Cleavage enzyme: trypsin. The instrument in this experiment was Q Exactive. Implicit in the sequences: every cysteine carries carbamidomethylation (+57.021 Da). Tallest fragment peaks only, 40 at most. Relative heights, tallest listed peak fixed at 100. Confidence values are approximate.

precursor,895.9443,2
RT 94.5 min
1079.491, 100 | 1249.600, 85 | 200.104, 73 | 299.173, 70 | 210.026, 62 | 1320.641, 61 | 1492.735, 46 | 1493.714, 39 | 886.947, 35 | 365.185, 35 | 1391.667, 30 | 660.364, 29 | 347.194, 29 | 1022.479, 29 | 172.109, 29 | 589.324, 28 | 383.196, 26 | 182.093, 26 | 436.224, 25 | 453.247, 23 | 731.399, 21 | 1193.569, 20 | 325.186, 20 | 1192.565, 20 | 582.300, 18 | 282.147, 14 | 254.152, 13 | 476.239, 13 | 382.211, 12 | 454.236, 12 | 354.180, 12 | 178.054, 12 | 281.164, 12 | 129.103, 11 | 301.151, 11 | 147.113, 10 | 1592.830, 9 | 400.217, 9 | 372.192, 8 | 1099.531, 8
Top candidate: QAVTAAGLGCMAALEAEK
ID confidence: 99%
Mods: only the fixed ones; Chemical formula: C74H127N21O26S2; Backbone bonds with an ion: 14 of 17; Neutral mass: 1789.874 Da; Stretches of unproven order: Q1-A2, C10-M11, A16-E17
Marked peaks: 147.113 y1 | 347.194 y3 | 476.239 y4 | 589.324 y5 | 660.364 y6 | 731.399 y7 | 1022.479 y9 | 1079.491 y10 | 1192.565 y11 | 1249.600 y12 | 1320.641 y13 | 1391.667 y14 | 1492.735 y15 | 200.104 b2 | 299.173 b3 | 400.217 b4 | 129.103 y1-H2O | 182.093 b2-H2O | 281.164 b3-H2O | 282.147 b3-NH3 | 382.211 b4-H2O | 383.196 b4-NH3 | 453.247 b5-H2O | 454.236 b5-NH3 | 582.300 b7-NH3 | 172.109 a2 | 886.947 prec-H2O++ | 301.151 internal TAAG | 1193.569 y11 13C